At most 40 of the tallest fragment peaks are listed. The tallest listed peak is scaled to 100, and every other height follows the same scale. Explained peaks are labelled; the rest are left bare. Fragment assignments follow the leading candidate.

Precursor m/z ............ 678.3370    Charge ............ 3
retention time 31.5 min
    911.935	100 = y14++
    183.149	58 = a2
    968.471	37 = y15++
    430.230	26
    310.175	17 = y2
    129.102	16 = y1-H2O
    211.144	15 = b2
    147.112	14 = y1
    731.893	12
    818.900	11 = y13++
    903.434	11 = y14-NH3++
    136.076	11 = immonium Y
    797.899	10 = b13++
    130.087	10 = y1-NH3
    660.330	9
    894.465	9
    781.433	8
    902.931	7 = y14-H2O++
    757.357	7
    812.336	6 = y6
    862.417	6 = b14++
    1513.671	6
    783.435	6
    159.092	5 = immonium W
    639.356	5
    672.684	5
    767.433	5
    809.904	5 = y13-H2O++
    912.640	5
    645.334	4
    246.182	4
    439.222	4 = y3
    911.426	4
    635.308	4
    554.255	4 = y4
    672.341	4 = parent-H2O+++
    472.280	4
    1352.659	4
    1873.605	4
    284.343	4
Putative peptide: PIWQRPSKEVEEDEYK
Probability correct: 99%
Molecular formula: C91H137N23O30; Bonds covered: 8 of 15; Neutral mass: 2031.989 Da; Residues whose order the peaks leave open: Q4-V10

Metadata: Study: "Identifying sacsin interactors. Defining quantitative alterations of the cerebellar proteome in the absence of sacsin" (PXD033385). Organisms in this study: Homo sapiens and Mus musculus. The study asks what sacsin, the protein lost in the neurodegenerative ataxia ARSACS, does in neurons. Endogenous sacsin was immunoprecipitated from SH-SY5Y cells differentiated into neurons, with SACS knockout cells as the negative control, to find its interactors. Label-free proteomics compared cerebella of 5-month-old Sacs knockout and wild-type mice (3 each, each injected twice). Recorded for this sample: strain: C57BL/6; material: cerebellum; genotype: Sacs knockout; extract: whole tissue lysate (8 M urea); method: Orbitrap Exploris 480. Digestion was done with trypsin. For these spectra the fragmentation method was HCD.